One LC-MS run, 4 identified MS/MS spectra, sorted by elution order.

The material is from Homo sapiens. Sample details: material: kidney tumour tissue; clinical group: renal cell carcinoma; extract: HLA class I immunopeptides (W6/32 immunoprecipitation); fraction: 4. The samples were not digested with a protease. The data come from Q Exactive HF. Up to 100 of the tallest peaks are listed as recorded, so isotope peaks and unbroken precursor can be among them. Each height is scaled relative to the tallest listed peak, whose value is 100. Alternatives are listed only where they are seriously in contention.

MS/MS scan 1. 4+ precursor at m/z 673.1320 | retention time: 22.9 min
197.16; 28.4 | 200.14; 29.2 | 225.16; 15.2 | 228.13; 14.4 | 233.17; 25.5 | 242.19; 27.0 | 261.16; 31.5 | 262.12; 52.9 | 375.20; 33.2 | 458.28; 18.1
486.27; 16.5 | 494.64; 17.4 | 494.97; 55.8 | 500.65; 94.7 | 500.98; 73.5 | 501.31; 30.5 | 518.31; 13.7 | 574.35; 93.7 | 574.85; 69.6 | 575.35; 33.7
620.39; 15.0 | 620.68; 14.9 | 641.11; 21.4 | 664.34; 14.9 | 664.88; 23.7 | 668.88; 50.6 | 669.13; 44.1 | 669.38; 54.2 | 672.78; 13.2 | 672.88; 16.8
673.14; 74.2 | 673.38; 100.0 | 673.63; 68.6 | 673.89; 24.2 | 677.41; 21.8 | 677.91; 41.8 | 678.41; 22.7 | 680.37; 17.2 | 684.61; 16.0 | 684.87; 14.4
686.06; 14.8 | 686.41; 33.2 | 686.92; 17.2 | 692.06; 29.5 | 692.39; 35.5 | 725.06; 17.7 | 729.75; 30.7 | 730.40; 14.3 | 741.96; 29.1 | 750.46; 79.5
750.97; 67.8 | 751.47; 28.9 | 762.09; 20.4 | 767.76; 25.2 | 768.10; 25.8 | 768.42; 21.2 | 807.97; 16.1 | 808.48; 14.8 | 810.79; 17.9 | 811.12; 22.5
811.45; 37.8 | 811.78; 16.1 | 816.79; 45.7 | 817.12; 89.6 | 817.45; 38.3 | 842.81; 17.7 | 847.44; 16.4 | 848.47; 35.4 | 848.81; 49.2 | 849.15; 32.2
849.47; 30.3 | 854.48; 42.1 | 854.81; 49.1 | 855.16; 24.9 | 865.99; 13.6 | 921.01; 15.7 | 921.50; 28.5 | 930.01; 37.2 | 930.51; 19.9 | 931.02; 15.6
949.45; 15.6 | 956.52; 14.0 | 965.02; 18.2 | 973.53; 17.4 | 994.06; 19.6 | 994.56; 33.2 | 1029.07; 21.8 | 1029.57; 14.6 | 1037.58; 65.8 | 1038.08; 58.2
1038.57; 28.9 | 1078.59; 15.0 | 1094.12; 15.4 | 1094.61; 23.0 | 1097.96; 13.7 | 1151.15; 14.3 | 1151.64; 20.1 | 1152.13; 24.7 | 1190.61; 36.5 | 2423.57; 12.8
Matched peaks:
261.16,y2+ +NK
750.46,y12++
500.65,y12+++
807.97,y13++ +D
930.01,y15++ +ED
994.06,y16++ +K
1037.58,y17++ +S
692.06,y17+++
1094.12,y18++ +L
729.75,y18+++
1151.15,y19++ +N
767.76,y19+++
816.79,y20+++ +F
854.48,y21+++ +L
641.11,y21++++
242.19,b2+ +KL
1190.61,b10+
848.47,b21+++
741.96,y12-NH3++
921.01,y15-H2O++
921.50,y15-NH3++
1029.07,y17-NH3++
225.16,b2-NH3+
486.27,b4-NH3+
668.88,prec-NH3++++
673.14,prec++++
375.20,int. LFN
518.31,int. YVVR
500.98,y12+++ isotope
501.31,y12+++ 2nd isotope
669.13,prec-NH3++++ isotope
669.38,prec-NH3++++ 2nd isotope
692.39,y17+++ isotope
750.97,y12++ isotope
751.47,y12++ 2nd isotope
768.10,y19+++ isotope
817.12,y20+++ isotope
817.45,y20+++ 2nd isotope
848.81,b21+++ isotope
849.15,b21+++ 2nd isotope
930.51,y15++ isotope
931.02,y15++ 2nd isotope
994.56,y16++ isotope
1029.57,y17-NH3++ isotope
1038.08,y17++ isotope
1038.57,y17++ 2nd isotope
Interpretation: KLFNLSKEDDVRQYVVRKPLNK
Confidence: 0.99
Also possible: n/a

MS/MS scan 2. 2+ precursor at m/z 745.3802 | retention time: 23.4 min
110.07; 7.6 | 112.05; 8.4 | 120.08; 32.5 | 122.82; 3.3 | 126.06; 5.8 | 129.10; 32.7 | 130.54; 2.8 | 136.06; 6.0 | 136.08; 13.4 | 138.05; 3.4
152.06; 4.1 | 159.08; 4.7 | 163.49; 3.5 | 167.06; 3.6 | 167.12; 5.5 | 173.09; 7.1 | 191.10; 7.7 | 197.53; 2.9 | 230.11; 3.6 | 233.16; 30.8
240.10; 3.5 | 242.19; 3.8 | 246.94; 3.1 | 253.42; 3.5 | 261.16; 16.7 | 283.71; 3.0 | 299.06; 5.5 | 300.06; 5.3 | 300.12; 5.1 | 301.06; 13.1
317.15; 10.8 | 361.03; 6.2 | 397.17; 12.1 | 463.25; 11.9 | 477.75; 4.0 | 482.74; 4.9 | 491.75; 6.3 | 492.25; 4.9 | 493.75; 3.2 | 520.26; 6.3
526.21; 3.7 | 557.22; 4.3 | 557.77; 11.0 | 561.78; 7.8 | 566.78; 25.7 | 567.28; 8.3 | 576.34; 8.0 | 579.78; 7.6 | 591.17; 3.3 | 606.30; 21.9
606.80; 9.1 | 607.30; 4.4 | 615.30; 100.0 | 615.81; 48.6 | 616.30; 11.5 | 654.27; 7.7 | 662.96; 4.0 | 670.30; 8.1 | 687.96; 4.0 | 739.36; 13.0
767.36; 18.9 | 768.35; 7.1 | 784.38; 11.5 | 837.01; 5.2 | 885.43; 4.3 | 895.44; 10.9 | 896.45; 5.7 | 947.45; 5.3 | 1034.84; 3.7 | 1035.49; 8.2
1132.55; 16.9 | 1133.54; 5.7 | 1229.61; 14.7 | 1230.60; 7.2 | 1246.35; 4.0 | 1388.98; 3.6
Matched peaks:
191.10,y2+ +TA
463.25,y5+ +KSG
576.34,y6+ +L
1035.49,y10+
1132.55,y11+ +P
566.78,y11++
1229.61,y12+ +P
615.30,y12++
261.16,b2+ +IF
173.09,y2-H2O+
230.11,y3-H2O+
317.15,y4-H2O+
557.77,y11-H2O++
606.30,y12-H2O++
768.35,b7-H2O+
233.16,a2+
159.08,int. GT
242.19,int. LK
300.12,int. PSD
397.17,int. PPSD
526.21,int. PPSDE
557.22,int. PSDEQ
654.27,int. PPSDEQ
670.30,int. PSDEQL
120.08,F immonium
567.28,y11++ isotope
606.80,y12-H2O++ isotope
607.30,y12-H2O++ 2nd isotope
615.81,y12++ isotope
616.30,y12++ 2nd isotope
1133.54,y11+ isotope
Interpretation: IFPPSDEQLKSGTA
Confidence: 0.90
Also possible: n/a

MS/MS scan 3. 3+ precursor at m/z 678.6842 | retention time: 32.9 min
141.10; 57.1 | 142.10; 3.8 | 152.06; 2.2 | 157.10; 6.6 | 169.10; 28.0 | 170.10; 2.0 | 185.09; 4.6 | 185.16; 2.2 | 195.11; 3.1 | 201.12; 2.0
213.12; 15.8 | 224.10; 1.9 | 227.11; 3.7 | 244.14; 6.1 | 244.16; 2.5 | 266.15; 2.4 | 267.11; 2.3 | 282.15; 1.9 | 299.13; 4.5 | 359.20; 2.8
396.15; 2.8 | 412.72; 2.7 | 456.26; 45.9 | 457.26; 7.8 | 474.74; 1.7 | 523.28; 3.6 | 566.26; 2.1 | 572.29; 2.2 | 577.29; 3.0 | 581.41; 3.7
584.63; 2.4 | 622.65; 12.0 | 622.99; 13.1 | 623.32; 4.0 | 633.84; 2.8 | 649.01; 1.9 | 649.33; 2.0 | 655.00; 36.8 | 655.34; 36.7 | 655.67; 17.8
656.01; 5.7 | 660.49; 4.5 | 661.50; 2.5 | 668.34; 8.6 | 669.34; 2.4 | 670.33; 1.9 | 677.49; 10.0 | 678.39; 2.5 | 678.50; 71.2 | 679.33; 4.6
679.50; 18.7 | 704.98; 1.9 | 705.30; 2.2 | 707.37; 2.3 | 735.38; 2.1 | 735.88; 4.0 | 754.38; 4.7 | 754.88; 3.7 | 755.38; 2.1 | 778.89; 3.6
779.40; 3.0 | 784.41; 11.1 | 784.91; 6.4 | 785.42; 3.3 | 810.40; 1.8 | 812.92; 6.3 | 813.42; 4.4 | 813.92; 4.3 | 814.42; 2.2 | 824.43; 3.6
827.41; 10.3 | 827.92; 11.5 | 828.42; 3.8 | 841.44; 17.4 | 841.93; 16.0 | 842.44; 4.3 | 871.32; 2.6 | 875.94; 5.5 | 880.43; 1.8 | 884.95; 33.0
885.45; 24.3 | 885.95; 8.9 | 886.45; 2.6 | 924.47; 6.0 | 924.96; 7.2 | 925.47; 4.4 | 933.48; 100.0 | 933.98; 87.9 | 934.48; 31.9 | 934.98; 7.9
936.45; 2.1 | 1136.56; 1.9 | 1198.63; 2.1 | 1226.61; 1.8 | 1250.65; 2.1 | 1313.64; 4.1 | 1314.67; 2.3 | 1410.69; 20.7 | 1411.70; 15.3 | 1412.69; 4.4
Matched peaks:
213.12,y2+ +PP
456.26,y4+ +SR
668.34,y6+ +PD
824.43,y7+ +R
412.72,y7++
577.29,y10++ +SIE
633.84,y11++ +L
707.37,y12++ +F
735.88,y13++ +G
784.41,y14++ +P
812.92,y15++ +G
841.44,y16++ +G
884.95,y17++ +S
933.48,y18++ +P
622.65,y18+++
655.00,y19+++ +P
169.10,b2+ +AP
266.15,b3+ +P
195.11,y2-H2O+
936.45,y8-NH3+
1136.56,y10-NH3+
875.94,y17-H2O++
924.47,y18-H2O++
141.10,a2+
157.10,int. PS-CO
185.09,int. PS
201.12,int. LS
244.14,int. SR
282.15,int. PPS
299.13,int. PSGG
142.10,a2+ isotope
170.10,b2+ isotope
457.26,y4+ isotope
622.99,y18+++ isotope
623.32,y18+++ 2nd isotope
655.34,y19+++ isotope
655.67,y19+++ 2nd isotope
656.01,y19+++ 3rd isotope
669.34,y6+ isotope
784.91,y14++ isotope
813.42,y15++ isotope
813.92,y15++ 2nd isotope
814.42,y15++ 3rd isotope
841.93,y16++ isotope
842.44,y16++ 2nd isotope
885.45,y17++ isotope
885.95,y17++ 2nd isotope
886.45,y17++ 3rd isotope
924.96,y18-H2O++ isotope
925.47,y18-H2O++ 2nd isotope
933.98,y18++ isotope
934.48,y18++ 2nd isotope
934.98,y18++ 3rd isotope
Interpretation: APPSGGPGFLSIERPDSRPP
Confidence: 0.99
Also possible: n/a

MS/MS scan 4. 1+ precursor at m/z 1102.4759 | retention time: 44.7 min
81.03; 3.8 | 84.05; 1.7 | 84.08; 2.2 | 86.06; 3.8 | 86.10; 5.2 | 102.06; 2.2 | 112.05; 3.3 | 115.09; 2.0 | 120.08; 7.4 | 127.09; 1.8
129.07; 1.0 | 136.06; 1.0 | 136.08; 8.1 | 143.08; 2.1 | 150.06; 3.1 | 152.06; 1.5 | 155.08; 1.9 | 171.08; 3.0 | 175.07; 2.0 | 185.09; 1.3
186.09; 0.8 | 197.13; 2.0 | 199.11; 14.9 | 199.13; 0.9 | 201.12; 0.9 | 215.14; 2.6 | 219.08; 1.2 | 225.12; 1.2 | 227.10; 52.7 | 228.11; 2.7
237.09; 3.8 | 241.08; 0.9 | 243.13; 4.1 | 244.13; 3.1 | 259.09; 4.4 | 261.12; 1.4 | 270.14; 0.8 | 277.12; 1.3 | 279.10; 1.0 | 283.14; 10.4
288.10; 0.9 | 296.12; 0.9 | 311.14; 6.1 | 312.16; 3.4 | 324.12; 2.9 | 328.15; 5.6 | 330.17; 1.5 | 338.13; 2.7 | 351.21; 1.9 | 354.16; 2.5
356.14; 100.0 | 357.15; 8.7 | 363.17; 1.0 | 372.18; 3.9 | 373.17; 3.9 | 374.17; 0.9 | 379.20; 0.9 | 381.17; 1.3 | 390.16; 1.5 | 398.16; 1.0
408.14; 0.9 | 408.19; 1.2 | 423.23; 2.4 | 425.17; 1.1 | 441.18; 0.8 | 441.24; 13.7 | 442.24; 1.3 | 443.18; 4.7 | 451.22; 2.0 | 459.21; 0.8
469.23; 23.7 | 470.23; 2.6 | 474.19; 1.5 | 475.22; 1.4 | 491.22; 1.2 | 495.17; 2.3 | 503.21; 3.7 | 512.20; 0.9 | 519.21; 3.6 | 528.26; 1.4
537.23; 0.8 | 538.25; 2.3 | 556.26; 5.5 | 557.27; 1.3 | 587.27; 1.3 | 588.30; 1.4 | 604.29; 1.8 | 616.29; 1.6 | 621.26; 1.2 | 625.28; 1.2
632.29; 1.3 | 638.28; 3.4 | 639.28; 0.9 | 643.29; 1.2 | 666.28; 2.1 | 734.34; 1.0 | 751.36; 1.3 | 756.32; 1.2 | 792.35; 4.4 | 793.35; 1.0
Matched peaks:
150.06,y1+ +M
237.09,y2+ +S
324.12,y3+ +S
792.35,y7+
311.14,b2+ +FY
408.19,b3+ +P
537.23,b4+ +E
666.28,b5+ +E
219.08,y2-H2O+
283.14,a2+
638.28,a5+
84.05,E-H2O immonium
86.10,L/I immonium
102.06,E immonium
120.08,F immonium
136.08,Y immonium
639.28,a5+ isotope
793.35,y7+ isotope
Interpretation: FYPEEISSM
Confidence: 0.90
Also possible: n/a